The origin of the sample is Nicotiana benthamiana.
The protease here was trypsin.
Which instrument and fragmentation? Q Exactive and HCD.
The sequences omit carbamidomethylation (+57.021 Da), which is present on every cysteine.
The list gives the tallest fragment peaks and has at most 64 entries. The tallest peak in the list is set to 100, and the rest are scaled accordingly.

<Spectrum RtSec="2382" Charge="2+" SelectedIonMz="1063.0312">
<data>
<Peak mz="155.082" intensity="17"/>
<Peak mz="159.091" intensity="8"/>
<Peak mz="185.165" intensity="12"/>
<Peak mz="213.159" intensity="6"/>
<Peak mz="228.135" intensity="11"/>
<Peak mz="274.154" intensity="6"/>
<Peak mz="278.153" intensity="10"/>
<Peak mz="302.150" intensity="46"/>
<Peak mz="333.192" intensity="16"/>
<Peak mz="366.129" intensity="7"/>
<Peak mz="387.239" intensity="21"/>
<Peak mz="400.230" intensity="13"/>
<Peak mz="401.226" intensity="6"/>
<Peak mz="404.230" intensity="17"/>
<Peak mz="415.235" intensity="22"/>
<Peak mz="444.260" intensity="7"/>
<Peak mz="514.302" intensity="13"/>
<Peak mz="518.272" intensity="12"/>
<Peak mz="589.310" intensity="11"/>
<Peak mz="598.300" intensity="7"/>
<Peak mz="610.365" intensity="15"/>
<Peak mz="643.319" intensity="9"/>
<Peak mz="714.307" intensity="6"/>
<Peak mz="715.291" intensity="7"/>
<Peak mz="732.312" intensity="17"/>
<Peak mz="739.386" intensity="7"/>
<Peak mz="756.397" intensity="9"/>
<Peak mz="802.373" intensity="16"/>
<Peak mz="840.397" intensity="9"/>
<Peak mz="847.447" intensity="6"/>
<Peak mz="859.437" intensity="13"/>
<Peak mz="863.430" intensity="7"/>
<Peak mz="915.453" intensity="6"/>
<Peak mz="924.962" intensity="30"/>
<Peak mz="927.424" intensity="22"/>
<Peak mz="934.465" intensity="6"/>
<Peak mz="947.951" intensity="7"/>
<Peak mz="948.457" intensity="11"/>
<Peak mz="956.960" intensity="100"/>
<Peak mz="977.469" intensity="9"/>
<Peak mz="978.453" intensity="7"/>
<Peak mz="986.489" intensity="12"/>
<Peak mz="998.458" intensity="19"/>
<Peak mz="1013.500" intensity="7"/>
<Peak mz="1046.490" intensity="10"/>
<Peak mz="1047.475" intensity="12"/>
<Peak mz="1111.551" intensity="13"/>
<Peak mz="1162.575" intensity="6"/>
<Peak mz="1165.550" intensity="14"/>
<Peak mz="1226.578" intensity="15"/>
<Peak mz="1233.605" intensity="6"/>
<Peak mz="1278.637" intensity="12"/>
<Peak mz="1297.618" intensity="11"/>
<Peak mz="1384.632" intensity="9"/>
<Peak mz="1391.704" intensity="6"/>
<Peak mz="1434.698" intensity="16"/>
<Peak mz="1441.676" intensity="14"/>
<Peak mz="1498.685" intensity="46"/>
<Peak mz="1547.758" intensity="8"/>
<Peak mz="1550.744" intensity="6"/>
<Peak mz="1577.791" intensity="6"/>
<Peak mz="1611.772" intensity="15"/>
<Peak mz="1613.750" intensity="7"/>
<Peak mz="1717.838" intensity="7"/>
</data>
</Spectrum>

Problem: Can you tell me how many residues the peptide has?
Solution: The peptide is 21 residues long.

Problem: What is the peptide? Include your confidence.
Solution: VLPGFLGGSADLASSNM[Oxidation]TLMK - 0.85

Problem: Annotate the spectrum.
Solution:
ion	m/z
y2 +MK	278.153
y7	840.397
y8 +S	927.424
y9 +A	998.458
y10 +L	1111.551
y11 +D	1226.578
y12 +A	1297.618
y13 +S	1384.632
y14 +G	1441.676
y15 +G	1498.685
y16 +L	1611.772
y19^2 +PGF	956.960
y20^2 +L	1013.500
b2 +VL	213.159
b5 +PGF	514.302
y8-CH4SO	863.430
y9-CH4SO	934.465
y11-CH4SO	1162.575
y15-CH4SO	1434.698
y19-CH4SO^2	924.962
y19-H2O^2	947.951
y19-NH3^2	948.457
a2	185.165
PG internal	155.082
LGG internal	228.135
PGF internal	302.150
LPGF internal	415.235